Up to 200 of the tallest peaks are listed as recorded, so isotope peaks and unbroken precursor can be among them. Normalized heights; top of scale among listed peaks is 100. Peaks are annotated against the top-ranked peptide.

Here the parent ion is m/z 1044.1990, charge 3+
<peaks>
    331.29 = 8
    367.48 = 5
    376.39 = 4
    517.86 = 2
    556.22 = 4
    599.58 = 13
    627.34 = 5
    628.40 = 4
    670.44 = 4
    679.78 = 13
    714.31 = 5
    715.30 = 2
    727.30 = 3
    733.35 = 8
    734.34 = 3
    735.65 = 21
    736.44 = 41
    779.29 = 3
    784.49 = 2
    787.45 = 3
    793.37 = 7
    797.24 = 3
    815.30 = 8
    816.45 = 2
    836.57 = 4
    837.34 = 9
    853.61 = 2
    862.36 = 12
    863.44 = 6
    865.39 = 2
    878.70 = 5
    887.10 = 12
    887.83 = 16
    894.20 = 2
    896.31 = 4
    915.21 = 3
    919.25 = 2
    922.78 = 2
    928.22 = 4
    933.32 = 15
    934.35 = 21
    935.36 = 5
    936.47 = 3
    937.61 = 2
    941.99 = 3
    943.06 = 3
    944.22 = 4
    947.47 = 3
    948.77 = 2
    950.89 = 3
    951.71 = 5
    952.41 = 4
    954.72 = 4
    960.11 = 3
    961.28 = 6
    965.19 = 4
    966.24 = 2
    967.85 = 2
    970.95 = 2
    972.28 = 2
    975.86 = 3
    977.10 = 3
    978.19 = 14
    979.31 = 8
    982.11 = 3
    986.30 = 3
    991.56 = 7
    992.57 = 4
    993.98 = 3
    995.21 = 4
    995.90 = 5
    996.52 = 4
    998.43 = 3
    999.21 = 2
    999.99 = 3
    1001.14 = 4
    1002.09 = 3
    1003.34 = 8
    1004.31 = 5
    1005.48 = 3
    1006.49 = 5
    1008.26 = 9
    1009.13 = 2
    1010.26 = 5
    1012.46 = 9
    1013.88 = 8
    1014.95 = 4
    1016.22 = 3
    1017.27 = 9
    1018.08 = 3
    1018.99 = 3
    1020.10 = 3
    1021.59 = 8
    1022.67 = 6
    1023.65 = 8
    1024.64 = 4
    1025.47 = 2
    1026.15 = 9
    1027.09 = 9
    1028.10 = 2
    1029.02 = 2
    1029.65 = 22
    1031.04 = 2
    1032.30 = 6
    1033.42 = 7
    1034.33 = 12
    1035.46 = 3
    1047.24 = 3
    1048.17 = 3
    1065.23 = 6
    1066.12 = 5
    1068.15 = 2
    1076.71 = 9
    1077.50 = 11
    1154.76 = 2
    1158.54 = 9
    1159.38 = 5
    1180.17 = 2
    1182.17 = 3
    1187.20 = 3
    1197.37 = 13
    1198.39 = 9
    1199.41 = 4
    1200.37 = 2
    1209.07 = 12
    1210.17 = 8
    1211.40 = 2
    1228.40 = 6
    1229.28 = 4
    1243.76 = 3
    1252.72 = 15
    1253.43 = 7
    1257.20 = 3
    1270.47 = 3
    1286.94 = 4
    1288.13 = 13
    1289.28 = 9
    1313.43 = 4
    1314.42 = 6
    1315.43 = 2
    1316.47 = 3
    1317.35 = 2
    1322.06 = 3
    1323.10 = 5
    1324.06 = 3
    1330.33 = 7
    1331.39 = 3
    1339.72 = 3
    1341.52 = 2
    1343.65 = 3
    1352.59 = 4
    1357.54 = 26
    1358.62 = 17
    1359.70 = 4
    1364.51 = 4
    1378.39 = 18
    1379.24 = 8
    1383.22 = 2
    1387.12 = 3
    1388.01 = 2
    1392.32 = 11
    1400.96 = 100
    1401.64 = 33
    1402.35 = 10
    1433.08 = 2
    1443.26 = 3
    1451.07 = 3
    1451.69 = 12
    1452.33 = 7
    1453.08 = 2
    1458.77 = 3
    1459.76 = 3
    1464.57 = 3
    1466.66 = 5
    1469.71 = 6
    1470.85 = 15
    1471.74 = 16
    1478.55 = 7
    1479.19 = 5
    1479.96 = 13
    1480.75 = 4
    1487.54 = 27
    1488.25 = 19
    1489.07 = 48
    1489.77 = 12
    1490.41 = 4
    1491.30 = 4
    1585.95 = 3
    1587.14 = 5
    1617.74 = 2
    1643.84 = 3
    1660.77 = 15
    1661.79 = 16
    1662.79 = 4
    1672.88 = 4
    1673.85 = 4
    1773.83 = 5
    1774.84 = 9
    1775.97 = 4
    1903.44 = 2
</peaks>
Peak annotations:
mz,ion
733.35,y(2)
862.36,y(3)
933.32,y(4)
1034.33,y(5)
1197.37,y(6)
1470.85,y(8)
735.65,y(8) 2+
837.34,y(10) 2+
1077.50,y(14) 2+
1158.54,y(15) 2+
1209.07,y(16) 2+
1252.72,y(17) 2+
1288.13,y(18) 2+
1400.96,y(20) 2+
556.22,b(3)
714.31,b(5)
815.30,b(6)
978.19,b(7)
1228.40,b(9)
1660.77,b(13)
1378.39,b(20) 2+
679.78,b(10) 2+ or y(7) 2+
887.10,b(14) 2+ or y(11) 2+
1357.54,y(7) or b(10)
734.34,y(2) isotope
816.45,b(6) isotope
863.44,y(3) isotope
979.31,b(7) isotope
1035.46,y(5) isotope
1198.39,y(6) isotope
1229.28,b(9) isotope
1471.74,y(8) isotope
1661.79,b(13) isotope
Top candidate: [TMT6plex]-TPQASTYSYETSDLC[Carbamidomethyl]YTAEK[TMT6plex]K[TMT6plex]
Assignment confidence: 0.99
Molecular formula: C129[13C]12H219N28[15N]3O46S | Monoisotopic mass: 3129.5785 Da | Error: -1.1 ppm | Matched intensity: 33% | Cleavages seen: 15 of 20 | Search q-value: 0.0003 | Organism: Homo sapiens

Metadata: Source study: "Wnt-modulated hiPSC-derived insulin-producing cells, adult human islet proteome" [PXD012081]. organism=Homo sapiens. Sample conditions: run type: fraction series; material: hiPSC-derived pancreatic endocrine cells and adult pancreatic islets (mixed in TMT pool); extract: basic pH reversed-phase peptide fraction. Protease used: trypsin. Fragmentation: CID; instrument: Orbitrap Fusion. Fragment masses are of low resolution, good to about 0.5 m/z.